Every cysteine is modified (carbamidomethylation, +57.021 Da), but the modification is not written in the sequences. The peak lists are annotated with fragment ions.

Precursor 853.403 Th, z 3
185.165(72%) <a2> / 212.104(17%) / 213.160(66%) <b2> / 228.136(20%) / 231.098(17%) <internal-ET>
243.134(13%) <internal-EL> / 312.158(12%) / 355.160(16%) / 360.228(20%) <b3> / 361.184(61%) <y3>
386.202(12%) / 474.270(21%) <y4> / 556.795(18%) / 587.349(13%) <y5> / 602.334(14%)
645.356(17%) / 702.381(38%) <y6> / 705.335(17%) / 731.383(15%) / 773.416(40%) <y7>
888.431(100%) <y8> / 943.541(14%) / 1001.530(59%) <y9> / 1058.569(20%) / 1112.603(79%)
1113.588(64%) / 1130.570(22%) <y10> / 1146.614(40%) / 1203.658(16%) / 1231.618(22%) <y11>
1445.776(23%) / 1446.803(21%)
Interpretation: LVFMDSETFEQTELDADLLGER [0.99]
Modified residues: none
Explained intensity: 56%
Cleavages seen: 11 of 21
Protein's organism: Paracoccus denitrificans
Neutral mass: 2557.187 Da
Stretches of unproven order: L1-V2, M4-Q11, G20-R22
Likely interfering peptide: VQLPHPEIFAALEPGAELLVNDGK (3+), giving b2 = 228.14 | y6 = 645.36 | y11 = 1112.60 | b11 = 1203.66 | b13 = 1445.78

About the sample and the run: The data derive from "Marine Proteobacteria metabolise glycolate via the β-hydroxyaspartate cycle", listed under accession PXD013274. Taxon: Paracoccus denitrificans PD1222. Conditions of this sample: strain: PD1222; material: cells; time: mid-exponential phase; extract: SDS lysate, tryptic peptides (SP3). Protease for the digest: trypsin. Which instrument? Q Exactive.